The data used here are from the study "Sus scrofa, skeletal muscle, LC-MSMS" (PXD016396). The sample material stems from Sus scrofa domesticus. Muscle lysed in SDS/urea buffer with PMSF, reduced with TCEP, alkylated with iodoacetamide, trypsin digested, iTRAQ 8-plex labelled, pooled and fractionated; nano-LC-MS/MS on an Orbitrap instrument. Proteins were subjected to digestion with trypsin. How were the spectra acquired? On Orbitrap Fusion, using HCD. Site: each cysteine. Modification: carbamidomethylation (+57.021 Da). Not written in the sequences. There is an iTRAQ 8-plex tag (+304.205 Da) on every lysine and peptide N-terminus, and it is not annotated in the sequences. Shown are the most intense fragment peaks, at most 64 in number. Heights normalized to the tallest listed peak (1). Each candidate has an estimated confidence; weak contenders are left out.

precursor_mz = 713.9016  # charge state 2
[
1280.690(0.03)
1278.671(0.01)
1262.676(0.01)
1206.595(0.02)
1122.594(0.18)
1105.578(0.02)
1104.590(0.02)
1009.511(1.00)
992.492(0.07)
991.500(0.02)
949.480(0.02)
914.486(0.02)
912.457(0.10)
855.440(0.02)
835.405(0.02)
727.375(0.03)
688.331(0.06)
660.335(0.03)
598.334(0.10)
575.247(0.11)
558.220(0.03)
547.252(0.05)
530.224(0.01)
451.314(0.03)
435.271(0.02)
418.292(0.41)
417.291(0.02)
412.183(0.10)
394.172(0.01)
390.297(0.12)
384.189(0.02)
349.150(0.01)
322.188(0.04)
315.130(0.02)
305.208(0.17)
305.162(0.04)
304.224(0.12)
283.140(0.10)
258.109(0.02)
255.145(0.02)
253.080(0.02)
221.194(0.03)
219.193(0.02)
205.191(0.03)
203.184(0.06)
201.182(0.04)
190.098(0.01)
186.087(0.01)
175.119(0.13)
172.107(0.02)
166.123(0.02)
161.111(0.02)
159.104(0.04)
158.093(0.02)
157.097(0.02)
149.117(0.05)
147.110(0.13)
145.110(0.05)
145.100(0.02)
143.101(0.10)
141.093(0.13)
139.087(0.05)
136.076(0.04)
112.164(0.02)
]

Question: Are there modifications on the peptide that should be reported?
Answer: Modifications to report: none.

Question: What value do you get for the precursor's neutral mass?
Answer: The expression (m/z − 1.00728) × 2 evaluates to 1425.789 Da.

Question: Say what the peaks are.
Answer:
* 136.076 = immonium Y
* 158.093 = y1-NH3+
* 175.119 = y1+
* 186.087 = int GQ
* 258.109 = int QE
* 283.140 = int PGQ
* 305.162 = y2-NH3+
* 315.130 = int GQE
* 322.188 = y2+
* 390.297 = a1+
* 412.183 = int PGQE
* 418.292 = b1+
* 435.271 = y3+
* 575.247 = int PGQEY
* 598.334 = y4+
* 688.331 = int PGQEYI
* 727.375 = y5+
* 855.440 = y6+
* 912.457 = y7+
* 991.500 = y8-H2O+
* 992.492 = y8-NH3+
* 1009.511 = y8+

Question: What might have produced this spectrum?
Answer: {"IPGQEYIFR": 0.99}

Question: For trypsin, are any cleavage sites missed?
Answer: No.

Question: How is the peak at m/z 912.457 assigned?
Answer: Peak m/z 912.457 -> y7+: the last 7 residues (GQEYIFR), charge 1+.